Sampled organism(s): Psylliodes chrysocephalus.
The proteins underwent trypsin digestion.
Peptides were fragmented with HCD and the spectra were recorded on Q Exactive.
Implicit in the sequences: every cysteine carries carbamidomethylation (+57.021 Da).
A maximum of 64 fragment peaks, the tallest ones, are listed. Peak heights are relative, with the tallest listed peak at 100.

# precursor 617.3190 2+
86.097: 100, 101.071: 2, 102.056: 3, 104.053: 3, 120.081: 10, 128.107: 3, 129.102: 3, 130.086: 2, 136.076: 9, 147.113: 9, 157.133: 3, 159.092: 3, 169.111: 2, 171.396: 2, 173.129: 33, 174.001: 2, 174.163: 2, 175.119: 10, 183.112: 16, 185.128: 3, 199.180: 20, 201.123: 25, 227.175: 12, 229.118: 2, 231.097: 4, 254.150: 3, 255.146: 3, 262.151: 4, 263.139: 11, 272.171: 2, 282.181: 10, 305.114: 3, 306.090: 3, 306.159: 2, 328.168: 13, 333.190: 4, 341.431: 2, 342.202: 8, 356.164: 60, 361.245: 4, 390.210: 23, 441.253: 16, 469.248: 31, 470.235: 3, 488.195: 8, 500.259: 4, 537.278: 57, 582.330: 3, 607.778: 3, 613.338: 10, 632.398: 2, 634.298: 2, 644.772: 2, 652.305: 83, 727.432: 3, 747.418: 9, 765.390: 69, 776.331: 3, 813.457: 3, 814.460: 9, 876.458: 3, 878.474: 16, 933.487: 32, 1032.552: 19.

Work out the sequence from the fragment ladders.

Charge 2+ and m/z 617.3190 put the neutral mass of the precursor at 1232.623 Da.

The y ladder begins at 19.018 (water plus a proton) and is read from the C-terminus:
y1 175.119: +156.101 = R
y2 262.151: +87.032 = S
y3 333.190: +71.039 = A
y4 390.210: +57.020 = G
y5 537.278: +147.068 = F
y6 652.305: +115.027 = D
y7 765.390: +113.085 = L/I
y8 878.474: +113.084 = L/I
Beyond the last y ion, up to the whole peptide (MH+): 355.16 = a gap that this step does not resolve

Take a proton (1.007) as the start and read the b series from the N-terminus:
b(n) 356.164: +355.157 = a gap that this step does not resolve
b(n) 469.248: +113.084 = L/I
b(n) 582.330: +113.082 = L/I

These steps get as far as (355.157 Da)LLDFGASR, leaving the gaps open. I and L are not distinguished.

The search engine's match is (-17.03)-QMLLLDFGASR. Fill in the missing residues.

355.157 = (-17.03)-QML (calculated 355.157)
The whole peptide comes to 1232.622 Da, against 1232.623 measured.

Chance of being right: 99%
Identified fragments:
m/z 175.119: y1
m/z 262.151: y2
m/z 333.190: y3
m/z 390.210: y4
m/z 537.278: y5
m/z 652.305: y6
m/z 765.390: y7
m/z 878.474: y8
m/z 356.164: b3
m/z 469.248: b4
m/z 582.330: b5
m/z 634.298: y6-H2O
m/z 328.168: a3
m/z 441.253: a4
m/z 199.180: internal LL-CO
m/z 201.123: internal LD-CO
m/z 227.175: internal LL
m/z 229.118: internal LD
m/z 342.202: internal LLD
m/z 86.097: imm L/I
m/z 101.071: imm Q
m/z 104.053: imm M
m/z 120.081: imm F